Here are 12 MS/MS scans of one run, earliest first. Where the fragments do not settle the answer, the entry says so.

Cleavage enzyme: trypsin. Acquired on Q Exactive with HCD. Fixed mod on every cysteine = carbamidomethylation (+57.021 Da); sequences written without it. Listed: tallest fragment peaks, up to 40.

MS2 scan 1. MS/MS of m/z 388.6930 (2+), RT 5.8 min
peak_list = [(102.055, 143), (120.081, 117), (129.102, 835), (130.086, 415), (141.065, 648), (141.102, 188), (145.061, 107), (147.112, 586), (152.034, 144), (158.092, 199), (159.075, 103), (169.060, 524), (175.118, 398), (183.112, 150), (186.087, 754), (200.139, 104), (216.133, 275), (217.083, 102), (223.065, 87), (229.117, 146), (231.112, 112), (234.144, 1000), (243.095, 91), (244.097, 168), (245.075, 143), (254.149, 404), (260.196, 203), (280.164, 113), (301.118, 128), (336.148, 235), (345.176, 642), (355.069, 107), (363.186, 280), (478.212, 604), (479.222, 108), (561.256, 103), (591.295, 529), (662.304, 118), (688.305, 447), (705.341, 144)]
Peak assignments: y1 at 147.11, y2 at 234.14, y3 at 363.19, y4 at 478.21, y5 at 591.30, y6 at 705.34, b2 at 186.09, y1-H2O at 129.10, y1-NH3 at 130.09, y2-H2O at 216.13, y3-H2O at 345.18, y6-NH3 at 688.31, b2-NH3 at 169.06, a2 at 158.09, ES internal at 217.08, LD internal at 229.12, DE internal at 245.08, imm(E) at 102.06
Candidates: {"ANLDESK": "95%"}

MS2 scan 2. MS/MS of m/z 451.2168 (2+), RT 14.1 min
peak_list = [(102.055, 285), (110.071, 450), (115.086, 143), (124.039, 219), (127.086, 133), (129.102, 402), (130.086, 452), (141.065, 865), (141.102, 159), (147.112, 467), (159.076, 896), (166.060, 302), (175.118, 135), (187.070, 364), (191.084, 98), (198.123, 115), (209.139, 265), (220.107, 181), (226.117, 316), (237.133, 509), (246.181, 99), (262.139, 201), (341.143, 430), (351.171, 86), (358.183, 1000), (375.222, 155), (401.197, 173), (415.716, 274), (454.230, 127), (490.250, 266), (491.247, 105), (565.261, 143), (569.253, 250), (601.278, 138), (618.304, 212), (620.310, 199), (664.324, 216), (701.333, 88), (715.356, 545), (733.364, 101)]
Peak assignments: y1 at 147.11, y2 at 262.14, y3 at 375.22, y4 at 490.25, y5 at 618.30, y6 at 715.36, y6^2+ at 358.18, b2 at 187.07, y1-H2O at 129.10, y1-NH3 at 130.09, y5-NH3 at 601.28, a2 at 159.08, PQ-CO internal at 198.12, PQ internal at 226.12, PQD internal at 341.14, PQDL internal at 454.23, PQDLD internal at 569.25, imm(E) at 102.06
Candidates: {"GEPQDLDK": "98%"}

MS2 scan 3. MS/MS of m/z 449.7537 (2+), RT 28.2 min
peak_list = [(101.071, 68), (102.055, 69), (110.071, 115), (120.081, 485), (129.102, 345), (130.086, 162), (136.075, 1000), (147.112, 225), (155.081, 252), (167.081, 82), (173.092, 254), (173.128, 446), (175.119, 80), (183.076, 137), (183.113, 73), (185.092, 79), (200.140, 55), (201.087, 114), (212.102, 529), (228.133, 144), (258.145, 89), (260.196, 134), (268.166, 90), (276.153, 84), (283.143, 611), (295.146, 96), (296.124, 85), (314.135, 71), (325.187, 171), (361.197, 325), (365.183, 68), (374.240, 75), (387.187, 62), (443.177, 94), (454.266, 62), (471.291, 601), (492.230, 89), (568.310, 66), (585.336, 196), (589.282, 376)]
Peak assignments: y1 at 147.11, y2 at 260.20, y3 at 374.24, y4 at 471.29, y5 at 585.34, b2 at 201.09, y1-H2O at 129.10, y1-NH3 at 130.09, y4-NH3 at 454.27, y5-NH3 at 568.31, b2-H2O at 183.08, a1 at 102.06, a2 at 173.09, INP internal at 325.19
Candidates: {"EAINPNIK": "98%"}

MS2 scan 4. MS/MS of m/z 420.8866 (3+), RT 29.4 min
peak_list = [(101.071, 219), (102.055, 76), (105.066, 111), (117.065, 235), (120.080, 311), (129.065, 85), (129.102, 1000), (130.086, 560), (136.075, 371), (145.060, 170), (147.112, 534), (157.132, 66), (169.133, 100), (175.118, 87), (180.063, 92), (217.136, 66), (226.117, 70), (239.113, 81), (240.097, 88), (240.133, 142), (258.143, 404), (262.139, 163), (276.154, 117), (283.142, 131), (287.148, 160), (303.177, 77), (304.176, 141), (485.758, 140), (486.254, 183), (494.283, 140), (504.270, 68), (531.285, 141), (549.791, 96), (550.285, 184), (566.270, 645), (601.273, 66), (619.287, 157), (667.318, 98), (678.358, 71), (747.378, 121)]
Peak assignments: y1 at 147.11, y2 at 262.14, y4 at 504.27, y5 at 619.29, y6 at 747.38, b2 at 145.06, y1-H2O at 129.10, y1-NH3 at 130.09, y4-H2O at 486.25, y5-H2O at 601.27, y8-H2O^2+ at 485.76, y9-H2O^2+ at 549.79, y9-NH3^2+ at 550.29, a2 at 117.07, imm(Q) at 101.07, imm(E) at 102.06
Candidates: {"GSQQLKDELDK": "95%"}

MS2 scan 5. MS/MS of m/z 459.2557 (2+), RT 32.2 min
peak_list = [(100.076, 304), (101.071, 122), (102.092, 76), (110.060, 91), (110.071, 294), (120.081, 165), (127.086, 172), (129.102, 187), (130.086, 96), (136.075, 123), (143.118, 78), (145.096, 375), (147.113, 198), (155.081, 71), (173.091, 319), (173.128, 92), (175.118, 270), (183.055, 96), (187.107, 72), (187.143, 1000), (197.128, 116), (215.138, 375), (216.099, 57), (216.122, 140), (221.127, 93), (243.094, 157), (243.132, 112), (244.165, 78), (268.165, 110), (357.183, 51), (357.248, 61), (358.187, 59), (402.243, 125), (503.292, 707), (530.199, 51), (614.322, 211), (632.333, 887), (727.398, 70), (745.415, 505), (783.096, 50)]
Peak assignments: y1 at 175.12, y3 at 402.24, y4 at 503.29, y5 at 632.33, y6 at 745.42, b2 at 173.09, y5-H2O at 614.32, b2-H2O at 155.08, b3-H2O at 268.17, a2 at 145.10, TI-CO internal at 187.14, TI-H2O internal at 197.13, TI internal at 215.14, TN internal at 216.10, IE internal at 243.13
Candidates: {"ATIETNLR": "90%"}

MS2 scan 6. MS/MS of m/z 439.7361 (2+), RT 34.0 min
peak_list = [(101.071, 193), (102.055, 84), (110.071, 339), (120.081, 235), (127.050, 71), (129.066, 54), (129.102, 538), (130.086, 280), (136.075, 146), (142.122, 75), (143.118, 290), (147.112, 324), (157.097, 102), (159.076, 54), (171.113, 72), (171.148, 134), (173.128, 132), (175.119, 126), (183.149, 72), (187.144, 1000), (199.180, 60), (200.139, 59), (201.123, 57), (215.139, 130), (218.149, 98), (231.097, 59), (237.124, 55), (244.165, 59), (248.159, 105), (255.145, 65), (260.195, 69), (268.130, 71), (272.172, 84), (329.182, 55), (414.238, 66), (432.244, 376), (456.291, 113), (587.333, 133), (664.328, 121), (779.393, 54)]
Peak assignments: y1 at 147.11, y2 at 248.16, y4 at 432.24, y6 at 664.33, b2 at 215.14, y1-H2O at 129.10, y1-NH3 at 130.09, y4-H2O at 414.24, a2 at 187.14
Candidates: {"TITMPSTK": "75%"}

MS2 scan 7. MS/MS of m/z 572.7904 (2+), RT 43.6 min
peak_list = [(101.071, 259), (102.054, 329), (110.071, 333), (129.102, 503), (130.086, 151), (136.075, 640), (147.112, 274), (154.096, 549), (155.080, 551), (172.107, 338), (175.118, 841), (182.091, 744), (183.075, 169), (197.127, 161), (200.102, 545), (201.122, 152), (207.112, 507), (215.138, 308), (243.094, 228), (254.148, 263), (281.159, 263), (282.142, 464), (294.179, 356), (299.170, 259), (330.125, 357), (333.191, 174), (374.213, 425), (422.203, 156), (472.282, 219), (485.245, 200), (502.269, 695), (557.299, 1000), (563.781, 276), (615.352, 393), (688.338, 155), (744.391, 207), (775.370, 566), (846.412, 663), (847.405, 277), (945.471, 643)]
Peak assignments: y1 at 175.12, y5 at 557.30, y6 at 688.34, y7 at 775.37, y8 at 846.41, y9 at 945.47, b2 at 200.10, b3 at 299.17, b2-H2O at 182.09, b2-NH3 at 183.08, b3-H2O at 281.16, b3-NH3 at 282.14, a1 at 101.07, a2 at 172.11, p-H2O^2+ at 563.78, PG internal at 155.08, PGV internal at 254.15, imm(E) at 102.05
Candidates: {"QAVASMPGVER": "99%"}

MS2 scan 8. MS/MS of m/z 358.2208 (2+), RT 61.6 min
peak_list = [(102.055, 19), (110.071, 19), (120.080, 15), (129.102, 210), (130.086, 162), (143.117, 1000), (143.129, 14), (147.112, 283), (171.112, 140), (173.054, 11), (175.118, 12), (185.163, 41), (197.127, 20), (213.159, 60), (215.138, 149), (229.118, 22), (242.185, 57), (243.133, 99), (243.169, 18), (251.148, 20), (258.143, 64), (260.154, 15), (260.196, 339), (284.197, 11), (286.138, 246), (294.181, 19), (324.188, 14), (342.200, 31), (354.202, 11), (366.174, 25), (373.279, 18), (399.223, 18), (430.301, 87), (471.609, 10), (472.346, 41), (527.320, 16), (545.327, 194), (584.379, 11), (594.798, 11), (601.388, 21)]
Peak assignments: y1 at 147.11, y2 at 260.20, y3 at 373.28, y4 at 430.30, y5 at 545.33, b2 at 171.11, b3 at 286.14, y1-H2O at 129.10, y1-NH3 at 130.09, y2-H2O at 242.19, y2-NH3 at 243.17, y5-H2O at 527.32, a2 at 143.12, a3 at 258.14, DG internal at 173.05, GLL internal at 284.20, DGLL internal at 399.22
Candidates: {"AVDGLLK": "75%"}

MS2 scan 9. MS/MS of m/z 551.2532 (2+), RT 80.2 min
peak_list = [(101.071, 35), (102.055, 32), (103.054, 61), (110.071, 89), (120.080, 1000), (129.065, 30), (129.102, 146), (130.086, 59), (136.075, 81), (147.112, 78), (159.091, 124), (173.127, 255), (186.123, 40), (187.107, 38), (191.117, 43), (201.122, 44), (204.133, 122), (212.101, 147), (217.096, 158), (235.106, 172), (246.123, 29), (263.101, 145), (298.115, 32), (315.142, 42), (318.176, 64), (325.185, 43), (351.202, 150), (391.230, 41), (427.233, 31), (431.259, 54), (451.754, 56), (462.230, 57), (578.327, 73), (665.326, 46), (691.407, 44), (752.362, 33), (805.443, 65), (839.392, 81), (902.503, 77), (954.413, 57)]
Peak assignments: y1 at 147.11, y2 at 204.13, y3 at 351.20, y5 at 665.33, y6 at 752.36, y7 at 839.39, y8 at 954.41, b2 at 263.10, y1-H2O at 129.10, y1-NH3 at 130.09, y2-H2O at 186.12, y2-NH3 at 187.11, y4-NH3 at 462.23, a2 at 235.11, WQ internal at 315.14, imm(Q) at 101.07, imm(F) at 120.08, imm(W) at 159.09
Candidates: {"FDSSWQFGK": "95%"}

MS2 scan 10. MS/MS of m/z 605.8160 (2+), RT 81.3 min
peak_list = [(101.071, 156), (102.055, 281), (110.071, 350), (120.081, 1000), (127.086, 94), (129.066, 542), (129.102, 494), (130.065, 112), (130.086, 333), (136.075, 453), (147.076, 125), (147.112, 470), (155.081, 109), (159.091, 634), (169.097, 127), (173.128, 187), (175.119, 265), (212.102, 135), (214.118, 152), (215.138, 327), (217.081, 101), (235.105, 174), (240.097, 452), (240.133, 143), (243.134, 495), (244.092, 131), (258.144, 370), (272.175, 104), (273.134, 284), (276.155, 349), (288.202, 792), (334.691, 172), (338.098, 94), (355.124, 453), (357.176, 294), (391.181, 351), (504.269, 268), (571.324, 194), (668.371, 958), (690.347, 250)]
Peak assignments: y1 at 175.12, y2 at 288.20, y5 at 571.32, y6 at 668.37, y6^2+ at 334.69, b2 at 243.13, b3 at 357.18, a2 at 215.14, imm(E) at 102.06, imm(W) at 159.09
Candidates: {"LENWPPADLR": "85%"}

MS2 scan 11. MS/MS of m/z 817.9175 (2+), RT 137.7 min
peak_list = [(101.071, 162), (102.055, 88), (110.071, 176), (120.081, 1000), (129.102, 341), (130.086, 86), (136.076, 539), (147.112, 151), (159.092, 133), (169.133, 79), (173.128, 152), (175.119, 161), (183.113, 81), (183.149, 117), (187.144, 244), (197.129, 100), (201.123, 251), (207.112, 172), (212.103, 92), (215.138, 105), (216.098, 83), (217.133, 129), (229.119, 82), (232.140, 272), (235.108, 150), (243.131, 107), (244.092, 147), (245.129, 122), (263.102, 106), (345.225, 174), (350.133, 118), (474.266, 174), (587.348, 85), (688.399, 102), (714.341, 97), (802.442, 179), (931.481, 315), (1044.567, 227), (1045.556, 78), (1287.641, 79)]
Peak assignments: none
Candidates: unknown

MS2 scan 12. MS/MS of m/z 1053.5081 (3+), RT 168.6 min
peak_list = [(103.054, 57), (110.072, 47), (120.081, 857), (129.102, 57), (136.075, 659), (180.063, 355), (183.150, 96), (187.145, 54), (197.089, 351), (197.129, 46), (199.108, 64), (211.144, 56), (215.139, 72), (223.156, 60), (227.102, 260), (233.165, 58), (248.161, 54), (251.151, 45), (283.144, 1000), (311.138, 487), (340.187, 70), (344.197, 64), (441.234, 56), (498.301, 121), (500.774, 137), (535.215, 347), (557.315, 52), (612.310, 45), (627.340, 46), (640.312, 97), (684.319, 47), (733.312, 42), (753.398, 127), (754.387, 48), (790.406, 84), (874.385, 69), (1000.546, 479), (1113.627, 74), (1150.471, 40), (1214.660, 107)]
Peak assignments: none
Candidates: unidentified